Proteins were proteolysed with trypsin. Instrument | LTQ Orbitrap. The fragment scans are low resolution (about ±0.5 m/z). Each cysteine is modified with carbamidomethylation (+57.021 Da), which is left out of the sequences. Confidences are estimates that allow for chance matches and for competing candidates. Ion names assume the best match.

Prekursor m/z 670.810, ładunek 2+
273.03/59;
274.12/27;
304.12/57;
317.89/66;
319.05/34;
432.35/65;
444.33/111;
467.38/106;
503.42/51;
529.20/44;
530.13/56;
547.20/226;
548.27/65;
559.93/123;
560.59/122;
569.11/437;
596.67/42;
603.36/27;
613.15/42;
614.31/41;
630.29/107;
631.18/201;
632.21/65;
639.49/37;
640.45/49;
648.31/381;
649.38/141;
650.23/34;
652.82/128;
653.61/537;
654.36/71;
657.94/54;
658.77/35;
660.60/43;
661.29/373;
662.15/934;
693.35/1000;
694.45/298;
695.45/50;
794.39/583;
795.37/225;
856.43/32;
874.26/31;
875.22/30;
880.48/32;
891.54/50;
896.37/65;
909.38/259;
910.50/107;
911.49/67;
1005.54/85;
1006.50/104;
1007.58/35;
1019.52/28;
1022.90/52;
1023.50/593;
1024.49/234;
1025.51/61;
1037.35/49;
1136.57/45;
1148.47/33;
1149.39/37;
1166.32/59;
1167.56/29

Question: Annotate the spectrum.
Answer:
304.12: y2 +ER
467.38: y3 +Y
693.35: y5 +PE
794.39: y6 +T
909.38: y7 +D
1023.50: y8 +N
1136.57: y9 +I
569.11: y9 2+
432.35: b4
547.20: b5 +D
648.31: b6 +T
1037.35: b9 +PEY
1005.54: y8-H2O
1006.50: y8-NH3
559.93: y9-H2O 2+
529.20: b5-H2O
630.29: b6-H2O
856.43: b8-H2O
1019.52: b9-H2O
1148.47: b10-H2O
662.15: precursor-H2O 2+
548.27: b5 13C
649.38: b6 13C
694.45: y5 13C
795.37: y6 13C
910.50: y7 13C
1007.58: y8-NH3 13C
1024.49: y8 13C

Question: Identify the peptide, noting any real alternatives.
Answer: GFINDTPEYER - 99%

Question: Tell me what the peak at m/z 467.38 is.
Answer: m/z 467.38 represents y3, namely the last 3 residues (YER), charge 1+.

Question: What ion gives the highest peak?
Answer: m/z 693.35 is identified as y5, representing the last 5 residues (PEYER), charge 1+.

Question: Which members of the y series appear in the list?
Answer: y2, y3, y5, y6, y7, y8 and y9.

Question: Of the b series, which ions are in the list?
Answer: b4, b5, b6 and b9.